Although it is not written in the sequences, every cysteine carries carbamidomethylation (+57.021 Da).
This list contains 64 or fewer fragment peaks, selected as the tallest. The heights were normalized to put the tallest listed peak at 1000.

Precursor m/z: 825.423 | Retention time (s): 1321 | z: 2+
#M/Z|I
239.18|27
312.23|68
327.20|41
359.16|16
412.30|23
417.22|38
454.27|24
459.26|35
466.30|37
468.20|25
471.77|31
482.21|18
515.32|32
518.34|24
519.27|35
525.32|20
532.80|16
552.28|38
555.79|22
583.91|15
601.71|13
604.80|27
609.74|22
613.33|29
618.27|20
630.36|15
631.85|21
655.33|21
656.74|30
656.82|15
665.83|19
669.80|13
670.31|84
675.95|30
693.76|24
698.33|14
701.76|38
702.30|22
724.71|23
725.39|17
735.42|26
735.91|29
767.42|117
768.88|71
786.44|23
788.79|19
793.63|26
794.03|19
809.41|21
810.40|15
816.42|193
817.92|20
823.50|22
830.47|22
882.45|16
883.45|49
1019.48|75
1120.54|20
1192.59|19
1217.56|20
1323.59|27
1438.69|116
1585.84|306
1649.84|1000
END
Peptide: IVVM[Oxidation]ATHDHDLVQR (0.99)
PTMs: oxidation on M4; Chemical formula: C70H116N22O22S; Calculated mass: 1648.8355 Da; Cleavages seen: 8 of 13; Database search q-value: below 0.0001; Source protein: ABC-type polysaccharide/polyol phosphate transport system, ATPase component (CCNA_00670, A0A0H3C5B4); Protein positions: 206-219; Species: Caulobacter vibrioides; Neutral mass: 1648.831 Da
Fragment ions: 312.23 is b3+ | 459.26 is b4+ | 466.30 is b5-CH4SO+ | 515.32 is y4+ | 613.33 is b6-H2O+ | 630.36 is y5+ | 669.80 is y11++ | 767.42 is y6+ | 768.88 is y13++ | 816.42 is p-H2O++ | 882.45 is y7+ | 1120.54 is y9+ | 1649.84 is p+

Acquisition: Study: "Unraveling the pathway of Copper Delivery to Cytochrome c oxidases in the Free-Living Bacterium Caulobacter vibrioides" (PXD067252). The origin of the sample is Caulobacter vibrioides NA1000. Experimental condition: strain: NA1000; material: whole cells. Digestion enzyme: trypsin. The instrument was timsTOF Pro.